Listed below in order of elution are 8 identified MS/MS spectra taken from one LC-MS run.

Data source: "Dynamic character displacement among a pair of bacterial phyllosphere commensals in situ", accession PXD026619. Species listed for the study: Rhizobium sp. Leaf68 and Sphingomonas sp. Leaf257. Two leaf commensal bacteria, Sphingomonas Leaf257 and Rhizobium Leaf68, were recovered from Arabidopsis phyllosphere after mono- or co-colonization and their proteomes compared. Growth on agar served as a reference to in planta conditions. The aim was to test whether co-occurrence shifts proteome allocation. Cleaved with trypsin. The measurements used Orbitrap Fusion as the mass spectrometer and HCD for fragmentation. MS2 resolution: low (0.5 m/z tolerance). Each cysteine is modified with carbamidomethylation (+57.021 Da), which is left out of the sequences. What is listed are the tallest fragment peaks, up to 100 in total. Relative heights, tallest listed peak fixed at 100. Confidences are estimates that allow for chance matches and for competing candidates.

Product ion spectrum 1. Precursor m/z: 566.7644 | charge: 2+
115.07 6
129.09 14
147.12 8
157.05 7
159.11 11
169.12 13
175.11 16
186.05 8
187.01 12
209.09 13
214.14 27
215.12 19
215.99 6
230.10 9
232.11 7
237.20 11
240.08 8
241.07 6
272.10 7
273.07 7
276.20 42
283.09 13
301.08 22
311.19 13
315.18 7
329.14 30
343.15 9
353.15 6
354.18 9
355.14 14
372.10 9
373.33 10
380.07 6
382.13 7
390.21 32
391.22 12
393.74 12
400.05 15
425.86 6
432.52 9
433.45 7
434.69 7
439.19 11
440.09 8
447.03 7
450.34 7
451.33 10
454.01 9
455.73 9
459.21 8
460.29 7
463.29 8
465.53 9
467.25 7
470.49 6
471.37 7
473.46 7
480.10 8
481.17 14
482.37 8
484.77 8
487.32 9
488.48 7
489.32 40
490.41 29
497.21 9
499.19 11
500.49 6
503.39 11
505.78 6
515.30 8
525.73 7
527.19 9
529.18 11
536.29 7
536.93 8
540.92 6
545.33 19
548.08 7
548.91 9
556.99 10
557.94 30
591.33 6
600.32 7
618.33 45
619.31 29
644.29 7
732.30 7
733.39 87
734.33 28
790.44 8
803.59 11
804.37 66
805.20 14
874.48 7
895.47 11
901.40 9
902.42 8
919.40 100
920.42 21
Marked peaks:
* 115.07 = b2
* 157.05 = y1-H2O
* 175.11 = y1
* 186.05 = a3
* 214.14 = b3
* 276.20 = y2
* 311.19 = b4-H2O
* 329.14 = b4
* 382.13 = b5-H2O
* 390.21 = y3
* 391.22 = y3 iso1
* 471.37 = y4-H2O
* 489.32 = y4
* 497.21 = b6-H2O
* 515.30 = b6
* 557.94 = precursor-H2O 2+
* 600.32 = y5-H2O
* 618.33 = y5
* 644.29 = b7
* 733.39 = y6
* 734.33 = y6 iso1
* 804.37 = y7
* 805.20 = y7 iso1
* 901.40 = y8-H2O
* 919.40 = y8
* 920.42 = y8 iso1
Top candidate: GGVDAN[Deamidated]EVNTR
Probability: 95%
Matched intensity: 48% | Residues the ladder does not order: none

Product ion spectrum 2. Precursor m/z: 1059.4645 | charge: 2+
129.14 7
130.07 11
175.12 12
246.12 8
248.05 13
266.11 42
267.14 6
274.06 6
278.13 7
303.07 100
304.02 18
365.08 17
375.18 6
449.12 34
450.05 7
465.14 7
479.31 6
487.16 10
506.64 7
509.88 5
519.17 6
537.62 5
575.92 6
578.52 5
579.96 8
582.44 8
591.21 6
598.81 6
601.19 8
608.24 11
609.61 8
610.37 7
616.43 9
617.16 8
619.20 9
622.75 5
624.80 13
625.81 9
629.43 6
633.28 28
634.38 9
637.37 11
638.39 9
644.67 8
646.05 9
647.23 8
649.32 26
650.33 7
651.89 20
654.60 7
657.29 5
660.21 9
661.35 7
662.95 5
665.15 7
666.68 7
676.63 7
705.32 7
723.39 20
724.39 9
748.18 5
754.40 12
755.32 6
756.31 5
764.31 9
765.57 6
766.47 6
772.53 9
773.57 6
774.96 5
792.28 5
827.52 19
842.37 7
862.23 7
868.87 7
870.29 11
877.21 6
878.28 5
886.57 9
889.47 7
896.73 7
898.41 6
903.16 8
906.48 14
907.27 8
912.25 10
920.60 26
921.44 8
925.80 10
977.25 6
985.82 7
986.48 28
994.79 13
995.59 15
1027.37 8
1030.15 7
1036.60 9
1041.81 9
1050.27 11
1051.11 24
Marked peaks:
* 130.07 = y1-NH3
* 248.05 = b3-H2O
* 266.11 = b3
* 278.13 = y2
* 365.08 = b4
* 479.31 = b5
* 591.21 = b6-NH3
* 608.24 = b6
* 649.32 = y5
* 650.33 = y5 iso1
* 705.32 = b7-H2O
* 723.39 = b7
* 724.39 = b7 iso1
* 764.31 = y6
* 842.37 = a8
* 870.29 = b8
Top candidate: GAHVNEDFPDRDDANWMK picked at isotope +1
Probability: 99%
Matched intensity: 19% | Residues the ladder does not order: G1-H3, P9-D12, A14-W16, M17-K18

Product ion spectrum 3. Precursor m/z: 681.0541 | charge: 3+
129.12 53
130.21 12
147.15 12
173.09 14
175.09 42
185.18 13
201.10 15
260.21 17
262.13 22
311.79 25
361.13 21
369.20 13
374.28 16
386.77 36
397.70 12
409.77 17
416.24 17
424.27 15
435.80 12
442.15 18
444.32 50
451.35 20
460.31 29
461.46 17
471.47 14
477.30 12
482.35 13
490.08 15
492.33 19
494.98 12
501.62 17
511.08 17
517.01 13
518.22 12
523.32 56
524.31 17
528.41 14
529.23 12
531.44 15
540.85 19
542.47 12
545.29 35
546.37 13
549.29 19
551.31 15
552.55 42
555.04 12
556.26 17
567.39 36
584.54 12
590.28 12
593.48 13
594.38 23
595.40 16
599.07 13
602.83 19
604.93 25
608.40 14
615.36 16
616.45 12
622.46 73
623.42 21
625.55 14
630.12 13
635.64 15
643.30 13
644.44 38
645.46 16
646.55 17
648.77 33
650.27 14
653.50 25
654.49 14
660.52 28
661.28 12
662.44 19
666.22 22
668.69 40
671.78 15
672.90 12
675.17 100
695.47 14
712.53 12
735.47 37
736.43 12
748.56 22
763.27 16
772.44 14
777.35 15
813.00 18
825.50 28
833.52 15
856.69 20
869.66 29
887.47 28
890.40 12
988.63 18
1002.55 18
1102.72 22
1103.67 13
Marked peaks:
* 129.12 = a1
* 175.09 = y1
* 262.13 = b5 2+
* 311.79 = b6 2+
* 386.77 = y6 2+
* 416.24 = y3
* 424.27 = b4
* 444.32 = y7 2+
* 523.32 = b5
* 524.31 = b5 iso1
* 545.29 = y4
* 546.37 = y4 iso1
* 552.55 = y9 2+
* 602.83 = y10 2+
* 622.46 = b6
* 623.42 = b6 iso1
* 644.44 = y5
* 645.46 = y5 iso1
* 653.50 = y11 2+
* 735.47 = b7
* 736.43 = b7 iso1
* 748.56 = b14 2+
* 772.44 = y6
* 813.00 = b15 2+
* 869.66 = b16 2+
* 887.47 = y7
* 1002.55 = y8
Top candidate: RAPVVVLTTTDDKVEIQR picked at isotope +1
Probability: 99%
Matched intensity: 38% | Residues the ladder does not order: R1-V4

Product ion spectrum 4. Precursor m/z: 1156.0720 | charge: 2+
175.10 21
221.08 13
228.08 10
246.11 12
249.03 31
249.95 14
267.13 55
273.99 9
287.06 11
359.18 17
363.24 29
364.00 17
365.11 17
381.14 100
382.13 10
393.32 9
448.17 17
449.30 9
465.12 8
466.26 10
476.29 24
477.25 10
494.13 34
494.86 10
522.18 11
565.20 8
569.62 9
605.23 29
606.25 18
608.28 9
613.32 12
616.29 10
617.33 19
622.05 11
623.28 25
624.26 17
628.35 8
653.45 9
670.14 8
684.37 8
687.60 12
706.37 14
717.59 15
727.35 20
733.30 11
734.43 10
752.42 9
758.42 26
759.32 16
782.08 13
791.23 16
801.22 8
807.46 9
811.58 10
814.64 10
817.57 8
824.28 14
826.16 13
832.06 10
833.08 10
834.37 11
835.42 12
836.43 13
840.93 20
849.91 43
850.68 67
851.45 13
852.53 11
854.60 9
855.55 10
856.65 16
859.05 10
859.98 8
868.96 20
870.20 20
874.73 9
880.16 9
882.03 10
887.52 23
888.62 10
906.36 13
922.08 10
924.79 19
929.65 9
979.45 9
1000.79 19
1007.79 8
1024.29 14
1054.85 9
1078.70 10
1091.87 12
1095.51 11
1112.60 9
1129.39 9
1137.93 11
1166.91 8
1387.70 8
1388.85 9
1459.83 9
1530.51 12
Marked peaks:
* 175.10 = y1
* 246.11 = y2
* 249.03 = b2-H2O
* 267.13 = b2
* 359.18 = y3
* 363.24 = b3-H2O
* 381.14 = b3
* 382.13 = b3 iso1
* 466.26 = a4
* 476.29 = b4-H2O
* 494.13 = b4
* 605.23 = b5-H2O
* 608.28 = y11 2+
* 616.29 = y5
* 623.28 = b5
* 733.30 = b6-H2O
* 758.42 = y7
* 759.32 = y7 iso1
* 834.37 = b7-H2O
* 835.42 = b7-NH3 or y16-H2O 2+
* 887.52 = y8
* 888.62 = y8 iso1
* 906.36 = b8-NH3
* 1095.51 = b10
* 1387.70 = y13
Top candidate: EHNIEQTATATNLEAAQEIAR picked at isotope +1
Probability: 99%
Matched intensity: 37% | Residues the ladder does not order: E1-H2, Q6-A8, T9-A10, T11-L13, Q17-E18

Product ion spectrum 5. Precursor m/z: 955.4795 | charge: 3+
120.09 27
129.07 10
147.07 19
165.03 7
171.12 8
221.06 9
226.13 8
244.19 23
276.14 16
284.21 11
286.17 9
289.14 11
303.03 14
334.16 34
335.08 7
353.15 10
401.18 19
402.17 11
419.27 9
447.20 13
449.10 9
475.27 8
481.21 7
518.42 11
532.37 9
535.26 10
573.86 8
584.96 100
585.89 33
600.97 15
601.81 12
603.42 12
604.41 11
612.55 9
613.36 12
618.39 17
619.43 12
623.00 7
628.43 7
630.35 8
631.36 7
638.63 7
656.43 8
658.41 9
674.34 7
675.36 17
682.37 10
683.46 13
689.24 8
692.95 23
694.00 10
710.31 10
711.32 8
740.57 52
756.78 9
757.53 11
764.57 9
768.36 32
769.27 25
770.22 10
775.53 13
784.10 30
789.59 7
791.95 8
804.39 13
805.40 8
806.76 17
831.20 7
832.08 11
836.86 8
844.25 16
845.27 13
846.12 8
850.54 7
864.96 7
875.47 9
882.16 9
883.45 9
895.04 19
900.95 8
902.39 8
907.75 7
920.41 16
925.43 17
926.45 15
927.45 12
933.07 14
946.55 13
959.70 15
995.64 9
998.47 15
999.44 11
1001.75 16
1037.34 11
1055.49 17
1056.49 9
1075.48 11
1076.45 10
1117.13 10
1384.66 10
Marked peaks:
* 129.07 = y1-H2O
* 147.07 = y1
* 221.06 = b2
* 226.13 = y2-H2O
* 244.19 = y2
* 334.16 = b3
* 447.20 = b4
* 475.27 = y4
* 603.42 = a6 or y17 3+
* 613.36 = b6-H2O
* 675.36 = y6
* 692.95 = y13 2+
* 740.57 = b14 2+
* 756.78 = y14 2+
* 804.39 = y7
* 805.40 = y7 iso1
* 850.54 = b24 3+
* 875.47 = y8
* 933.07 = y18 2+
* 946.55 = y9
* 959.70 = b18 2+
* 1001.75 = y19 2+
* 1037.34 = y20 2+
* 1075.48 = y10
* 1117.13 = y21 2+
* 1384.66 = y13
Top candidate: YGLLLACAHGTGHKPLVEAAEAECAPK picked at isotope +1
Probability: 99%
Matched intensity: 29% | Residues the ladder does not order: Y1-G2, L5-A6, G10-H13, P15-V17, A22-E23

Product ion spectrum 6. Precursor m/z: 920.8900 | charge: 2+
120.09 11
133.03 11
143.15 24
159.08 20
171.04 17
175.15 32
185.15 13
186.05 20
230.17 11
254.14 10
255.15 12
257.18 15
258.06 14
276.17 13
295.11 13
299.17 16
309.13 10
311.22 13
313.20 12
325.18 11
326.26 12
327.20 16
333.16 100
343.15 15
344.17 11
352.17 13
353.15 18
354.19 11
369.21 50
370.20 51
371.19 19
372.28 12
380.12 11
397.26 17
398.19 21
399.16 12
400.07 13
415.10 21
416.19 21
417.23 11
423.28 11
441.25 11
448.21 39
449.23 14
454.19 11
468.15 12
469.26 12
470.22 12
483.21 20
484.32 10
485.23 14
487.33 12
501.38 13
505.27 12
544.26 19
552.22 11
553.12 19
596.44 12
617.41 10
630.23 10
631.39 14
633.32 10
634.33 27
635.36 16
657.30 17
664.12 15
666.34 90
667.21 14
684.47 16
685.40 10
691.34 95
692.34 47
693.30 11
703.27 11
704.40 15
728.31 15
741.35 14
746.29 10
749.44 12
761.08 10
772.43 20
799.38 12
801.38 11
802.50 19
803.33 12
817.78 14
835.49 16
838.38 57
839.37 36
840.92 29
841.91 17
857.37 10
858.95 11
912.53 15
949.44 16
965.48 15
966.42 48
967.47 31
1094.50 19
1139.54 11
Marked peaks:
* 120.09 = F immonium
* 143.15 = a2
* 159.08 = W immonium
* 171.04 = b2
* 175.15 = y1
* 276.17 = y2
* 325.18 = b4-H2O
* 333.16 = y3
* 343.15 = b4
* 448.21 = y4
* 449.23 = y4 iso1
* 485.23 = b5-H2O
* 634.33 = y5
* 657.30 = b7-H2O
* 691.34 = y6
* 692.34 = y6 iso1
* 728.31 = b8-H2O
* 746.29 = b8
* 749.44 = y13 2+
* 835.49 = y15 2+
* 838.38 = y7
* 839.37 = y7 iso1
* 949.44 = y8-NH3
* 966.42 = y8
* 967.47 = y8 iso1
* 1094.50 = y9
Top candidate: GLGDCGDAQQFGWDGTR picked at isotope +1
Probability: 99%
Matched intensity: 39% | Residues the ladder does not order: G1-L2, G3-D4, C5-A8

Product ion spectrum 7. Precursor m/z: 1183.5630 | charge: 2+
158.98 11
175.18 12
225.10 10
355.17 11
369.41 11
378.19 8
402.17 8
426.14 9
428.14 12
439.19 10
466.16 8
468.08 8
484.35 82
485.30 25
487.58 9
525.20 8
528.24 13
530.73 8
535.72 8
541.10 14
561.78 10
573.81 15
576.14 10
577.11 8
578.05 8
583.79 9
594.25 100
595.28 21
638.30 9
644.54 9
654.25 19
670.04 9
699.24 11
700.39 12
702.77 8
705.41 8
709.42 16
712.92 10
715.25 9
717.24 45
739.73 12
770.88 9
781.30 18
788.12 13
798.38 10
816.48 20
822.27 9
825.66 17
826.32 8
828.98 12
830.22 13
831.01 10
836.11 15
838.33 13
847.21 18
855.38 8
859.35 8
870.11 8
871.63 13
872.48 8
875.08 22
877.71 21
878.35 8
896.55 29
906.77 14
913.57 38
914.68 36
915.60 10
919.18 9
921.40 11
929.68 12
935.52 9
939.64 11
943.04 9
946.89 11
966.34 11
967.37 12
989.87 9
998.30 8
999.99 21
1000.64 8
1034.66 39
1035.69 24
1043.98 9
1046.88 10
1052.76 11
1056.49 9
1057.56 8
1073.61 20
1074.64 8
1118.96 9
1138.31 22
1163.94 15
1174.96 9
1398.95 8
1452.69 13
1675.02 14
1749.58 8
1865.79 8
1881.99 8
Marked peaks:
* 175.18 = y1
* 369.41 = b3
* 484.35 = b4
* 485.30 = b4 iso1
* 578.05 = b10-H2O 2+
* 594.25 = y5
* 595.28 = y5 iso1
* 709.42 = y6
* 798.38 = b7
* 838.33 = y7
* 896.55 = b8-NH3
* 913.57 = b8
* 967.37 = y8
* 1056.49 = b9-NH3
* 1073.61 = b9
* 1074.64 = b9 iso1
* 1398.95 = b12
* 1452.69 = y12
* 1881.99 = y16
Top candidate: RLVDVSQDCVIIEEDCGTTR picked at isotope +1
Probability: 99%
Matched intensity: 31% | Residues the ladder does not order: R1-V3, V5-Q7, V10-I12, C16-T19

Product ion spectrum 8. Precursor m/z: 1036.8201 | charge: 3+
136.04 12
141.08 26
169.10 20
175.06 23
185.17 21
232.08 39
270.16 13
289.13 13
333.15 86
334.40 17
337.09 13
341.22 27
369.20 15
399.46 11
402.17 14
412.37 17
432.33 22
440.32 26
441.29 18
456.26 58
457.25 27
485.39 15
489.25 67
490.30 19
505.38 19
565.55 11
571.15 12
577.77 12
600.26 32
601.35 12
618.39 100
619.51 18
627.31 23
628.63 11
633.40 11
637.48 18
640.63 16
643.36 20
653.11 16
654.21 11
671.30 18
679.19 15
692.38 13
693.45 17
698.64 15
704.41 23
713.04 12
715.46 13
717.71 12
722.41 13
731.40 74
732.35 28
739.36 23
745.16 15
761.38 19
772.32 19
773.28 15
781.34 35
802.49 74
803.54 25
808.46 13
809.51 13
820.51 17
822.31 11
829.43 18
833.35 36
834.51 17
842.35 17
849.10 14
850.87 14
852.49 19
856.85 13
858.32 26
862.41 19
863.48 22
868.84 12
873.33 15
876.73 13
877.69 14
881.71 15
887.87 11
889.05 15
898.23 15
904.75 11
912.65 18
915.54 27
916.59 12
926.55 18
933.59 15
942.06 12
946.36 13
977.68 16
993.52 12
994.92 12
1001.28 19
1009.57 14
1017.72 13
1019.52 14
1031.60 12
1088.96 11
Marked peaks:
* 141.08 = a2
* 169.10 = b2
* 175.06 = y1
* 232.08 = y2
* 270.16 = b3
* 333.15 = y3
* 341.22 = b4
* 432.33 = y4
* 440.32 = b5
* 489.25 = y5
* 490.30 = y5 iso1
* 600.26 = b6
* 601.35 = b6 iso1
* 618.39 = y6
* 619.51 = y6 iso1
* 671.30 = b7
* 731.40 = y7
* 732.35 = y7 iso1
* 772.32 = b8
* 802.49 = y8
* 803.54 = y8 iso1
* 829.43 = b9
* 833.35 = y16 2+
* 1088.96 = y22 2+ or b23 2+
Top candidate: APTAVCATGTGPNNAGGTSTTCQQAIEGVTGR picked at isotope +3
Probability: 95%
Matched intensity: 40% | Residues the ladder does not order: A1-P2, T10-G16, G17-Q24